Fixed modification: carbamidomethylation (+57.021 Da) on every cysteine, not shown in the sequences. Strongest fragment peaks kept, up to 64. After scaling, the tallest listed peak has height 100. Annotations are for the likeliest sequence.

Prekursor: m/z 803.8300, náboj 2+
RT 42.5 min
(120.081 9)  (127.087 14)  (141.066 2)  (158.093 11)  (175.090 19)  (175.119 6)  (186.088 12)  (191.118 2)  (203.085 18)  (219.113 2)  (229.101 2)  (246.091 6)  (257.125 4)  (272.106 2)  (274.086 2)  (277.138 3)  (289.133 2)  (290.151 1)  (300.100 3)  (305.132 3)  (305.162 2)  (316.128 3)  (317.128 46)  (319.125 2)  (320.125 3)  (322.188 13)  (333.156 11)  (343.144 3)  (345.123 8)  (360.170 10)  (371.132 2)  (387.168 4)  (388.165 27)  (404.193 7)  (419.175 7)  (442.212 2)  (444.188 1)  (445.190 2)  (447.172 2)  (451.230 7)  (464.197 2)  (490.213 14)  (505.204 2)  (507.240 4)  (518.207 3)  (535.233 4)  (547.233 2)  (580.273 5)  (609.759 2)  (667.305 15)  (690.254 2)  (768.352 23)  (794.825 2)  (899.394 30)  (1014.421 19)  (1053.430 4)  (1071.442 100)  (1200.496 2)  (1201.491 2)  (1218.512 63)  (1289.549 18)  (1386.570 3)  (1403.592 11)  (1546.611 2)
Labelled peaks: 175.119 y1, 322.188 y2, 451.230 y3, 580.273 y4, 667.305 y5, 768.352 y6, 899.394 y7, 1014.421 y8, 1071.442 y9, 1218.512 y10, 609.759 y10^2, 1289.549 y11, 1403.592 y12, 203.085 b2, 317.128 b3, 388.165 b4, 535.233 b5, 158.093 y1-NH3, 305.162 y2-NH3, 1053.430 y9-H2O, 1200.496 y10-H2O, 1201.491 y10-NH3, 1386.570 y12-NH3, 300.100 b3-NH3, 518.207 b5-NH3, 690.254 b7-NH3, 175.090 a2, 289.133 a3, 360.170 a4, 507.240 a5, 794.825 parent-NH3^2, 186.088 NA internal, 191.118 AF-CO internal, 219.113 AF internal, 246.091 MN internal, 320.125 FGD internal, 333.156 NAF internal, 447.172 TSEE internal, 464.197 MNAF internal, 120.081 immonium F
Peptide candidates:
1. AMNAFGDMTSEEFR at M+1 [highly likely]
Mods: none; Molecular formula: C67H100N18O24S2; Calculated monoisotopic mass: 1604.6599 Da; Share of listed intensity explained: 85%; Cleavages seen: 12 of 13; From protein: Procathepsin L (CTSL, P07711); Position in protein: 76-89; Neutral mass: 1605.645 Da (M+1 peak); Order not shown by the fragments: A1-M2

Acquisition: Sample source (organism): Homo sapiens. Method used for fragmentation: HCD.